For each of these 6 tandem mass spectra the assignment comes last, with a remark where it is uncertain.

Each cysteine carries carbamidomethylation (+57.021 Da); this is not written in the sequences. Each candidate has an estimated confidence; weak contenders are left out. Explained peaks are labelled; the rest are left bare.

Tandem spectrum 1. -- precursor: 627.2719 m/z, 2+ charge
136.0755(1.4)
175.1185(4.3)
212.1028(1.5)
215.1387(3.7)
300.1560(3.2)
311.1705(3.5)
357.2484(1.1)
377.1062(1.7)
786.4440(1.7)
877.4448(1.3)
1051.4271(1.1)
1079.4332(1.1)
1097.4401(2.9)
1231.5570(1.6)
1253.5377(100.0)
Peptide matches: no confident match

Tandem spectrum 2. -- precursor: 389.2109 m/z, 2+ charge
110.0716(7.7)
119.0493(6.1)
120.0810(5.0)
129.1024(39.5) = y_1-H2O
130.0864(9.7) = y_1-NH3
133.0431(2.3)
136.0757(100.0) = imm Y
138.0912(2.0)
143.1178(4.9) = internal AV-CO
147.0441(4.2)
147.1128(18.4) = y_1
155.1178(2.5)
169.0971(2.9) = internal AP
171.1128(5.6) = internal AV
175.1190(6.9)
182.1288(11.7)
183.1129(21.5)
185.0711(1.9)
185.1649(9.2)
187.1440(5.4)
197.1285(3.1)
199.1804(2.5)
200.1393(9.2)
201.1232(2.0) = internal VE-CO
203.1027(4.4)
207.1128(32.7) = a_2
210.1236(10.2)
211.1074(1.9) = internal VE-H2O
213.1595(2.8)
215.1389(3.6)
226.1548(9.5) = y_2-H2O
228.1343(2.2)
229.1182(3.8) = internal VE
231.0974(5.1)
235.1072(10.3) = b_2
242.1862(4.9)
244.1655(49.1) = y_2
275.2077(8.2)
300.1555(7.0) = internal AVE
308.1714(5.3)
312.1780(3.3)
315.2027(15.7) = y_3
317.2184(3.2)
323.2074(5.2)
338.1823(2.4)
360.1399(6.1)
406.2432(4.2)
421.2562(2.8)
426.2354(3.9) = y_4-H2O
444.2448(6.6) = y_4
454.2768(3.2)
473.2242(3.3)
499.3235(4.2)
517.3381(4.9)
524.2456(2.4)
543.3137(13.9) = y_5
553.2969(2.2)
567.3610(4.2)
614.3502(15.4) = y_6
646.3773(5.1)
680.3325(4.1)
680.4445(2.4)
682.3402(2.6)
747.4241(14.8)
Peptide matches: {"YAVEAPK": 0.95}
Calculated monoisotopic mass: 776.4069 Da | Bonds covered: 6 of 6 | Residues whose order the peaks leave open: none

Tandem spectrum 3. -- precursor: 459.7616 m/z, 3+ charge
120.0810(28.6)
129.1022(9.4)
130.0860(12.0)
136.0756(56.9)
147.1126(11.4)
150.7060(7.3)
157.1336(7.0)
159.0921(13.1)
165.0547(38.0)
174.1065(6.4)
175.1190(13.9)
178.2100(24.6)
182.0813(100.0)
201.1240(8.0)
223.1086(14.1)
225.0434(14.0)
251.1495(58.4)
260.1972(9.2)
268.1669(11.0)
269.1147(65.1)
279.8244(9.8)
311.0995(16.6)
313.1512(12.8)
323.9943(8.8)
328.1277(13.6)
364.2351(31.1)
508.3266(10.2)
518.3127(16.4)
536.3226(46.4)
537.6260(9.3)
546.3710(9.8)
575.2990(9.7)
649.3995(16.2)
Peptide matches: none found

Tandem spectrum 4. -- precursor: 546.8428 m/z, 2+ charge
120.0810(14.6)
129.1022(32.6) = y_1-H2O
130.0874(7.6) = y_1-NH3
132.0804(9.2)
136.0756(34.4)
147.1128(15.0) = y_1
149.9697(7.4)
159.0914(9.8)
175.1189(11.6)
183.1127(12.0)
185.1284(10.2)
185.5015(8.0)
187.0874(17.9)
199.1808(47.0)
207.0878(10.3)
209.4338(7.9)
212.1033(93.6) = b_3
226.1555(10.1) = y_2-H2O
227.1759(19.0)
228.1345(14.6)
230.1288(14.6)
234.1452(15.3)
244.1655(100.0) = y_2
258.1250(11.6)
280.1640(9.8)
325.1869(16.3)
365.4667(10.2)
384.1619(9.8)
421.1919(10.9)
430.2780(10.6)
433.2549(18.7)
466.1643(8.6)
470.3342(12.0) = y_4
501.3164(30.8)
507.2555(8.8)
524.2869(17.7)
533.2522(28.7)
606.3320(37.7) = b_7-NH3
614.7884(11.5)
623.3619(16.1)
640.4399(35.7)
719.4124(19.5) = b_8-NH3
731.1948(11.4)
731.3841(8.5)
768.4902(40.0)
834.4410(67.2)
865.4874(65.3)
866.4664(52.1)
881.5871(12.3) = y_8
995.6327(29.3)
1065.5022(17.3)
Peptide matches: {"GPGGQILILPK": 0.65}

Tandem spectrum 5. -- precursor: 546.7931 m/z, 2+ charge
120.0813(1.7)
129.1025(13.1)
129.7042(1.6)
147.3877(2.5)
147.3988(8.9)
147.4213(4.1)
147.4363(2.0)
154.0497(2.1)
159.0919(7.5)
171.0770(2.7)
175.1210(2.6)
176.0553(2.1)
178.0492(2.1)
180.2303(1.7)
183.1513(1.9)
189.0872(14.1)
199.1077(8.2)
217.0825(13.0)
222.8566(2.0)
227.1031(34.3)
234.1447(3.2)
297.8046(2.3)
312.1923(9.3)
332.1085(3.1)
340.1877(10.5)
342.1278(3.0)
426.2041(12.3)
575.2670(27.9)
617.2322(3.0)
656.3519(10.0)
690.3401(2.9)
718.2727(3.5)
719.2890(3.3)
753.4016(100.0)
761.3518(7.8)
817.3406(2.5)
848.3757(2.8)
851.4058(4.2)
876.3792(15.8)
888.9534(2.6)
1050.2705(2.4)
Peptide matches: unassigned

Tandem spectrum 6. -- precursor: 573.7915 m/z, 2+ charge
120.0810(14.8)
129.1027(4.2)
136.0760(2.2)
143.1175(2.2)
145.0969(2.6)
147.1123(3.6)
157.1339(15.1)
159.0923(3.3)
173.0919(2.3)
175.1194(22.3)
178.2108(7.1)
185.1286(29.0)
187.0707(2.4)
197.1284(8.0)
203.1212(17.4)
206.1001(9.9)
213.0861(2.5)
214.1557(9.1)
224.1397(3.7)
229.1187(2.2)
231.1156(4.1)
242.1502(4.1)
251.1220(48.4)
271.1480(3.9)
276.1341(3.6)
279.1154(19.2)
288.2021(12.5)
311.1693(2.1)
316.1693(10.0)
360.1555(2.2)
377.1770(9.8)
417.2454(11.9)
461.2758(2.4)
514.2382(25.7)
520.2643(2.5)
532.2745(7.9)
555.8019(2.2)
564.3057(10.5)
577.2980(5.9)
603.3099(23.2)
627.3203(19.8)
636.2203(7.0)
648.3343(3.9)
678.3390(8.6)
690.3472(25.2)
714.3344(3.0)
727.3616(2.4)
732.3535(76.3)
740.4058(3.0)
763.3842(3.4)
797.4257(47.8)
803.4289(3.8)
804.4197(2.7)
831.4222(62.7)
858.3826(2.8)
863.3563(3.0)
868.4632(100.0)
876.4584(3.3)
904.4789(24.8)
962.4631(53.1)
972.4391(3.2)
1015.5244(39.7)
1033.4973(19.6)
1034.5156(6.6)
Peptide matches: no peptide assigned

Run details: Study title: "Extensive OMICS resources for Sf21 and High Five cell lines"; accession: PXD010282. Species in the dataset: Spodoptera frugiperda and Trichoplusia ni. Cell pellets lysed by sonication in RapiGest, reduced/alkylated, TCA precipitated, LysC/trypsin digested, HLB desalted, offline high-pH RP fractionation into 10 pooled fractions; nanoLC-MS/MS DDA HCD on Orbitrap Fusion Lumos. enzyme=trypsin. Processing: isotope clusters collapsed and converted to charge 1; other peaks left as measured.